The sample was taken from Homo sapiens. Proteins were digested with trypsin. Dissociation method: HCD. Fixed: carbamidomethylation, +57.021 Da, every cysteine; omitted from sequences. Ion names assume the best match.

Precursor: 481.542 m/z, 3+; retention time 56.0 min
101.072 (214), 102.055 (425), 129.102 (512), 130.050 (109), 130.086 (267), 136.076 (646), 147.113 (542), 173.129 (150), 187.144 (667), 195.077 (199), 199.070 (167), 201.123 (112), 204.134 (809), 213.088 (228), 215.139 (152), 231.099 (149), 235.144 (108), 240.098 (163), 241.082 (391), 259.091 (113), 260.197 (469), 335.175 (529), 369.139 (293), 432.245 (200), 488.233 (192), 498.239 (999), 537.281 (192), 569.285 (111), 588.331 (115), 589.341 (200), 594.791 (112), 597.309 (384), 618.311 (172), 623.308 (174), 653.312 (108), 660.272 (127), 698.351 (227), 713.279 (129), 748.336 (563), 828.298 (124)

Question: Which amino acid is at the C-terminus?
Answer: K, that is, lysine.

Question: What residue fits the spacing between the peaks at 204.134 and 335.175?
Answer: The gap is 131.041, which matches methionine (M), residue mass 131.040.

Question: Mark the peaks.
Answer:
- y1+ +K, 147.113
- y2+ +G, 204.134
- y3+ +M, 335.175
- y4+ +Y, 498.239
- y5+ +V, 597.309
- y6+ +T, 698.351
- b2+ +EE, 259.091
- y1-H2O+, 129.102
- y1-NH3+, 130.086
- b2-H2O+, 241.082
- b3-H2O+, 369.139
- b7-H2O+, 828.298
- a1+, 102.055
- a2+, 231.099
- internal TV-CO, 173.129
- internal TV, 201.123
- imm Q, 101.072
- imm Y, 136.076

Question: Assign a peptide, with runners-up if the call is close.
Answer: EEQQDDTVYMGK, probability 0.99

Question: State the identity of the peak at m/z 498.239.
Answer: The signal at m/z 498.239 corresponds to y4+, namely the last 4 residues (YMGK), charge 1+.